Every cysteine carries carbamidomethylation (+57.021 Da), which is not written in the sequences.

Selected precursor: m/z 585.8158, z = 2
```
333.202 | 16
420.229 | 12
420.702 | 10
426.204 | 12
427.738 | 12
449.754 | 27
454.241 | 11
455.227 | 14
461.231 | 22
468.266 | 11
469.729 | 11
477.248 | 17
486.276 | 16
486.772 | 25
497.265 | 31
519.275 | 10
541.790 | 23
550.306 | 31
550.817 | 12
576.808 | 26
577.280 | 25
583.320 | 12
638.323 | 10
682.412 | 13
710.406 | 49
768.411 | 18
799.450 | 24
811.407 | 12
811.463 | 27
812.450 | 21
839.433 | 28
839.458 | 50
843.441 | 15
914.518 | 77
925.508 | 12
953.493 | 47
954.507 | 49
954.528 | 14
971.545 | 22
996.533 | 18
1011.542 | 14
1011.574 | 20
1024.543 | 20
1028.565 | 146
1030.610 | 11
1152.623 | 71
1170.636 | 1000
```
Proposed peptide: AAGGPTRVENAK (prob. 99%)
Elemental formula: C48H83N17O17
Calculated mass: 1169.6153 Da
Precursor error: +1.5 ppm
Share of listed intensity explained: 77%
Bond coverage: 9 of 11
Neutral mass: 1169.617 Da
Peak labels:
1170.636,precursor
1028.565,y10
914.518,y8
839.458,b9
954.507,y9-NH3
710.406,b8
953.493,b10
550.306,y11^2
576.808,precursor-H2O^2
799.450,y7-H2O
541.790,y11-NH3^2
971.545,y9
1024.543,b11
996.533,a11
477.248,b10^2
486.276,y9^2
1011.542,y10-NH3
455.227,b6
682.412,a8
420.229,b9^2

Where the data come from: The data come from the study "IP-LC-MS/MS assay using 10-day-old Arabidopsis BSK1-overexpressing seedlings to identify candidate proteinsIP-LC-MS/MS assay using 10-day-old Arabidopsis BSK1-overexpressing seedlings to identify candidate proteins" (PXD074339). Sample origin: Arabidopsis thaliana. Seedling proteins extracted in sucrose/Tris buffer, anti-GFP magnetic bead immunoprecipitation, DTT reduction, iodoacetamide alkylation, trypsin digestion; Easy-nLC 1200 coupled to timsTOF Pro LC-MS/MS. The proteins had been digested by trypsin. The measurements used timsTOF Pro as the mass spectrometer and CID for fragmentation.